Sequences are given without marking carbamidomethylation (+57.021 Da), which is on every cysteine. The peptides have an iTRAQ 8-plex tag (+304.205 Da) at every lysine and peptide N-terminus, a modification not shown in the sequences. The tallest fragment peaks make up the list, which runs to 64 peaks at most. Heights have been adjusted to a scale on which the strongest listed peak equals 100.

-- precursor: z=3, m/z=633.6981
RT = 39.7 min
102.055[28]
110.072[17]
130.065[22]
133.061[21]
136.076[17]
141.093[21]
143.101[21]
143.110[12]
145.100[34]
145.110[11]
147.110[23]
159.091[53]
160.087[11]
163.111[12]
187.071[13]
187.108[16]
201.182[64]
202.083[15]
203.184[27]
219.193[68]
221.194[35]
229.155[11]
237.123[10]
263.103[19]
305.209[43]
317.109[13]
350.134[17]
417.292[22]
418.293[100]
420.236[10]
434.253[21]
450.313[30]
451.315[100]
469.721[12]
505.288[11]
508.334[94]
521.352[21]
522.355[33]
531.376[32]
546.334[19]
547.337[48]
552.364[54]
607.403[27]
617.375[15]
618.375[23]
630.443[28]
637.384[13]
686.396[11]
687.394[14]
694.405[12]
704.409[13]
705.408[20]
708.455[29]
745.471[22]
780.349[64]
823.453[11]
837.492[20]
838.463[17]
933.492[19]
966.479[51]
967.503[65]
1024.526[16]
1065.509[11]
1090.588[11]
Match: ILVDTEDTTVGK, probability 99%
Modified residues: only the fixed ones; Calculated monoisotopic mass: 1898.0822 Da; Explained intensity: 29%; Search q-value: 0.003; Source protein: VCBS repeat-containing protein (C7M84_000902, A0A423TV81); Neutral mass: 1898.072 Da; Cleavage: one end was not made by the enzyme; Residues the ladder does not order: T5-D7
Peak annotations: E immonium (102.055) | intact tag (305.209) | b1 (418.293) | y1 (451.315) | y2 (508.334) | b2 (531.376) | y3 (607.403) | b3 (630.443) | y4 (708.455) | b4 (745.471) | b7 (1090.588)

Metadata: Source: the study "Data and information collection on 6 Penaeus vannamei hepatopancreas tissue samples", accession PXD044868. In terms of species, the sample is from Penaeus vannamei. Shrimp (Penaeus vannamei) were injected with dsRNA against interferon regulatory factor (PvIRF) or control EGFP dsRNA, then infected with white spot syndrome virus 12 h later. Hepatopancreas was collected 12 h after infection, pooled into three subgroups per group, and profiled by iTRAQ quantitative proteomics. Experimental condition: material: hepatopancreas; treatment: white spot syndrome virus infection; time: 12 h post infection. Protease for the digest: trypsin. Tandem mass spectra were obtained on Q Exactive HF.